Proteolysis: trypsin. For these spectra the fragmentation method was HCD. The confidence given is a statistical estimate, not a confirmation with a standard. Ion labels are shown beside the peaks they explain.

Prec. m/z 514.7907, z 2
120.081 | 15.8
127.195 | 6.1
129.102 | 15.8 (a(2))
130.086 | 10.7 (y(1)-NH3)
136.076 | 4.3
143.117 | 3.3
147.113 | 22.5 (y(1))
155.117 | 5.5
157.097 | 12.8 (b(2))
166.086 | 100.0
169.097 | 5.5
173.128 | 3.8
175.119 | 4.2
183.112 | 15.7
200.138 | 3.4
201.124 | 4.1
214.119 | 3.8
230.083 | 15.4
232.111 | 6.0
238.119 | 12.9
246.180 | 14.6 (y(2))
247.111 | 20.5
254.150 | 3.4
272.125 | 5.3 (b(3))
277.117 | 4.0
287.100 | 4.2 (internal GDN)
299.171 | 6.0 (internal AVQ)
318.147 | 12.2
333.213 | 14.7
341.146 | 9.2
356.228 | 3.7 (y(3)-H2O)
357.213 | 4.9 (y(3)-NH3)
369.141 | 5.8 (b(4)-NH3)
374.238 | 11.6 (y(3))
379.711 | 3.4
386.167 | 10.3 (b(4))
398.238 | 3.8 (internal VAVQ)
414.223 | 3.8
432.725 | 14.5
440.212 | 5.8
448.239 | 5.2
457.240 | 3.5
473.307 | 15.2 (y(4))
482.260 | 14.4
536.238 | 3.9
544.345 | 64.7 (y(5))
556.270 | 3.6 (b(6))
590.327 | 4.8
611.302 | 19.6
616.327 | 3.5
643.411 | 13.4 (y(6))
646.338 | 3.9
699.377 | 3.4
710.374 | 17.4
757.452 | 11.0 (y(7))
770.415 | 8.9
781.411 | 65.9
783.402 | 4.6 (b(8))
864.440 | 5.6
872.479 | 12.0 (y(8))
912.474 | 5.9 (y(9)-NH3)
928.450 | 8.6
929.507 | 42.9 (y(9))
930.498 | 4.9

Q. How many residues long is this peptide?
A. Residue count: 10.

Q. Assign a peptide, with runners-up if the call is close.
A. VGDNVAVQVK, high, 99%
Probable second peptide in the scan: VM[+15.9949]AVYDSVK (2+), giving 247.111 -> b(2) | 318.147 -> b(3) | 333.213 -> y(3) | 448.239 -> y(4) | 611.302 -> y(5) | 710.374 -> y(6) | 781.411 -> y(7)